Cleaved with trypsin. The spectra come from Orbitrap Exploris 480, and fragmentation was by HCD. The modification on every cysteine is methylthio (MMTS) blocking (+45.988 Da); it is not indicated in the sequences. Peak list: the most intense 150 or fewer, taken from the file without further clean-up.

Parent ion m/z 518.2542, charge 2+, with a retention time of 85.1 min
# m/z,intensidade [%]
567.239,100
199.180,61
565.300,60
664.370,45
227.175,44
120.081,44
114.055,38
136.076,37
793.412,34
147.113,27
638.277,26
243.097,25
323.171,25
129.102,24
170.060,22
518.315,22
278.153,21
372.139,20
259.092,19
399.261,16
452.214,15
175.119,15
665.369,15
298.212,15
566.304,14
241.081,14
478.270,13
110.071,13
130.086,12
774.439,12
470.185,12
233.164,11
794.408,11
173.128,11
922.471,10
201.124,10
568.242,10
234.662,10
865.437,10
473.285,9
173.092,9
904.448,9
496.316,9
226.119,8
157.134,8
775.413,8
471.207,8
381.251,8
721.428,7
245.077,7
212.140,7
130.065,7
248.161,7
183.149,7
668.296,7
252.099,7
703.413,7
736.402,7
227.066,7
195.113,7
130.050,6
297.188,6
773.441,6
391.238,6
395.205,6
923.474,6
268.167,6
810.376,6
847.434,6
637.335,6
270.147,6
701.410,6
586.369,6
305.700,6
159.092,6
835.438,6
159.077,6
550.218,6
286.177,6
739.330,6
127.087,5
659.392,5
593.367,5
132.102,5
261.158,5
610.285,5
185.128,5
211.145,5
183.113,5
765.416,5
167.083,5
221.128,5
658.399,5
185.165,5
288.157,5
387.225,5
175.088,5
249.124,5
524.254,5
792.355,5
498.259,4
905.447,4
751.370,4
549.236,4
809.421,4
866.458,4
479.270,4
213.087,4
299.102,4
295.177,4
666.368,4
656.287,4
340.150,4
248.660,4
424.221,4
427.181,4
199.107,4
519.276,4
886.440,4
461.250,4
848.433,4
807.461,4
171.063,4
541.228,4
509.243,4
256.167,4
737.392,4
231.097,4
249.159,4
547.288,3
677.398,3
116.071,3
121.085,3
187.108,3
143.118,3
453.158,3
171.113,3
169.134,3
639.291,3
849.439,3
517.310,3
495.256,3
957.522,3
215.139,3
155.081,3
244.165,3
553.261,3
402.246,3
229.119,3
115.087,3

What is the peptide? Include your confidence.
(+42.01)-AEEVSSLMK, confident

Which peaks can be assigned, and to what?
b1 at 114.055 | y1-H2O at 129.102 | y1-NH3 at 130.086 | y1 at 147.113 | b2 at 243.097 | int(SSL-H2O) at 270.147 | y2 at 278.153 | int(SSL) at 288.157 | b3 at 372.139 | int(VSSL) at 387.225 | y3 at 391.238 | b4 at 471.207 | y4 at 478.270 | y4 M+1 at 479.270 | y5-H2O at 547.288 | y5 at 565.300 | y5 M+1 at 566.304 | y6 at 664.370 | y6 M+1 at 665.369 | y6 M+2 at 666.368 | y7 at 793.412 | y8-H2O at 904.448 | y8-H2O M+1 at 905.447